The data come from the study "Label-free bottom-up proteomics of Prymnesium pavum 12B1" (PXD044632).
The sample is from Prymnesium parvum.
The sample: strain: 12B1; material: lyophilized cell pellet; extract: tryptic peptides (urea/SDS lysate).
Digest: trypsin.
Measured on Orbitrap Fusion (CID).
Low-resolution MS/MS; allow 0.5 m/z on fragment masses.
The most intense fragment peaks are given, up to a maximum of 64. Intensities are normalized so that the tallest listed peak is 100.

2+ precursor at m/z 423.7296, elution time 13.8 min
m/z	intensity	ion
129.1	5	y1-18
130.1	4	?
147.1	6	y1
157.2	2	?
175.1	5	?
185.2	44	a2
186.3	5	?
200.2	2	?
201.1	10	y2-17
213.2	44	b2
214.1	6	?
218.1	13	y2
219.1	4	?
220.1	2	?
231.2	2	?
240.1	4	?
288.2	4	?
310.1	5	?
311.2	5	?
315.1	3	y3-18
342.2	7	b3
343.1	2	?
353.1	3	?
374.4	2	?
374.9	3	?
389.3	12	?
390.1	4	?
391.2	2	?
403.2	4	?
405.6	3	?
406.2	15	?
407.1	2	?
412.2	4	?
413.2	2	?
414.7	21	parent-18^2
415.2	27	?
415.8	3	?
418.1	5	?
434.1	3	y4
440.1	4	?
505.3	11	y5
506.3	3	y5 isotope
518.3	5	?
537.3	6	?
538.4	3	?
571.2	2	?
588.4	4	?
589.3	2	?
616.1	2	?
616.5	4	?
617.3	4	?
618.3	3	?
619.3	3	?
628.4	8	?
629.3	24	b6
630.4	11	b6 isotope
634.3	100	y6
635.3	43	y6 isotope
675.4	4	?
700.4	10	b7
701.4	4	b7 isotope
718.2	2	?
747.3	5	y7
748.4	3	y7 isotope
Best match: VIEATDAK (firm)
Mods: none
Precursor mass error: -5.7 ppm
Intensity explained: 64%
Backbone bonds with an ion: 6 of 7
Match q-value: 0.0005
Source protein: Methyl-accepting transducer domain-containing protein (AB1Y20_016192, A0AB34IEF2)
Order not fixed by the main ion series: T5-D6